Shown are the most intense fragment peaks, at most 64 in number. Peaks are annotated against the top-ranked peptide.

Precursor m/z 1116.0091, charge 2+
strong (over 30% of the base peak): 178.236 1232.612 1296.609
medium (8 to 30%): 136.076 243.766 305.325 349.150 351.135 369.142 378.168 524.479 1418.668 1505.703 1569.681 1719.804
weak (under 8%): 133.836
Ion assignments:
Imm-Y 136.076
b3 349.150
internal-YVD 378.168
y10-CH4SO 1232.612
y10 1296.609
y12-CH4SO 1418.668
y13-CH4SO 1505.703
y13 1569.681
y15-CH4SO 1719.804
Candidate sequences:
  ANYVDVSGEPQFM(+15.99)ETMQLR	outside chance, 35%
  ANYVDVSGEPQFMETM(+15.99)QLR	outside chance, 25%
Too few site-determining ions to place the modification firmly.
Precursor neutral mass: 2230.004 Da

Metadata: Species in the dataset: Spodoptera frugiperda and Trichoplusia ni. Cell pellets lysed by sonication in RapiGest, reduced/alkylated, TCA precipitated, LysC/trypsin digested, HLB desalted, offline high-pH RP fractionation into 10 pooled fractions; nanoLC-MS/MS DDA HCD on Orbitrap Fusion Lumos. Experimental condition: strain: High Five; material: cells; extract: tryptic peptides, high pH reversed-phase prefractionated; method: MaxQuant Andromeda peak list, HCD FTMS. Proteins were proteolysed with trypsin. Fragment peaks have been charge-reduced to 1+ wherever their charge could be determined.